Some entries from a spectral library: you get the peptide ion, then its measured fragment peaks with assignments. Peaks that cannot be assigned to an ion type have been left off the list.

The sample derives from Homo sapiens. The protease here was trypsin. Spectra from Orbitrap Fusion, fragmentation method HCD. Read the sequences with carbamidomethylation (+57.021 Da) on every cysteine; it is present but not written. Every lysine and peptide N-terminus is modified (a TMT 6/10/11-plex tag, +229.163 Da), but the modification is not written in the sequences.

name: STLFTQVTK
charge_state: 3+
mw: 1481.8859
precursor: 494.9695
mass_to_charge: [101.071, 120.081, 230.113, 230.170, 343.724, 362.211, 376.276, 418.250, 477.323, 503.339, 531.334, 576.392, 650.409, 678.403, 687.425, 704.451, 761.440, 779.451, 879.519, 889.501, 907.510]
height: [8, 50, 10, 15, 5, 8, 36, 17, 100, 8, 71, 48, 7, 54, 12, 10, 14, 17, 9, 5, 19]
assignment: ["Imm-Q", "Imm-F", "internal-TQ", "tag ion", "y4-H2O++", "internal-TLF", "y1", "b2", "y2", "a3", "b3", "y3", "a4", "b4", "y4-NH3", "y4", "b5-H2O", "b5", "a6", "b6-H2O", "b6"]
Conf.: 0.99